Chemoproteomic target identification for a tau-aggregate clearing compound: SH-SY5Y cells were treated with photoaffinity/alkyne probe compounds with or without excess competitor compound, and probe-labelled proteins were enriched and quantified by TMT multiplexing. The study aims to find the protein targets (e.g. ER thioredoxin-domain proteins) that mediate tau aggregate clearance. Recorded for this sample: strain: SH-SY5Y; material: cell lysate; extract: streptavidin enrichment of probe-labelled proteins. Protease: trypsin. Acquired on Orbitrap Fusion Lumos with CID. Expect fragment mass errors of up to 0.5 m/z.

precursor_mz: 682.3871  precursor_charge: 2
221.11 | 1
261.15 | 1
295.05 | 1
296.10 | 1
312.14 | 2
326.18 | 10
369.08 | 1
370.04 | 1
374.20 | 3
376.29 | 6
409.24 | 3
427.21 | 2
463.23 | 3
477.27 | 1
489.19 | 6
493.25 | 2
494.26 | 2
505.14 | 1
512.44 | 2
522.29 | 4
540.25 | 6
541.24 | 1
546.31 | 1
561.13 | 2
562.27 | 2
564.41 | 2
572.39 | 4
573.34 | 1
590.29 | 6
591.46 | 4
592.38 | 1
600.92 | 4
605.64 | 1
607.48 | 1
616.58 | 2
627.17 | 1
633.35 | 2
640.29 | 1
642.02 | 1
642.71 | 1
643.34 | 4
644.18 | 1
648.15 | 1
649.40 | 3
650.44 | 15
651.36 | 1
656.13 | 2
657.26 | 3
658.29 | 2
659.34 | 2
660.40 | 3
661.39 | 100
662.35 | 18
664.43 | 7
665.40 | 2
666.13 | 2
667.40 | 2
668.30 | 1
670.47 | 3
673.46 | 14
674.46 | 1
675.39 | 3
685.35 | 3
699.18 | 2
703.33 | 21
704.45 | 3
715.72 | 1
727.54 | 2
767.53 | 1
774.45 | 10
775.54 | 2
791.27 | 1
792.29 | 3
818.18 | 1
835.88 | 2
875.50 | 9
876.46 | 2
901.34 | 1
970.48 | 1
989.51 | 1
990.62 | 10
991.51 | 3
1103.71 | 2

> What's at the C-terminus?
Lysine, symbol K.

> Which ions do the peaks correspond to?
b(3)+ 374.20; y(1)+ 376.29; y(2)+ 463.23; b(4)+ 489.19; b(5)+ 590.29; y(9)++ 600.92; y(4)-H2O+ 643.34; y(4)-H2O+ isotope 644.18; y(4)+ 661.39; y(4)+ isotope 662.35; parent-H2O++ 673.46; a(6)+ 675.39; b(6)-H2O+ 685.35; b(6)+ 703.33; b(6)+ isotope 704.45; y(5)+ 774.45; y(5)+ isotope 775.54; y(6)+ 875.50; y(6)+ isotope 876.46; y(7)+ 990.62; y(7)+ isotope 991.51; y(8)+ 1103.71

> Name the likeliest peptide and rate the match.
YPIDTLPTSK(+229.16), very high, 99%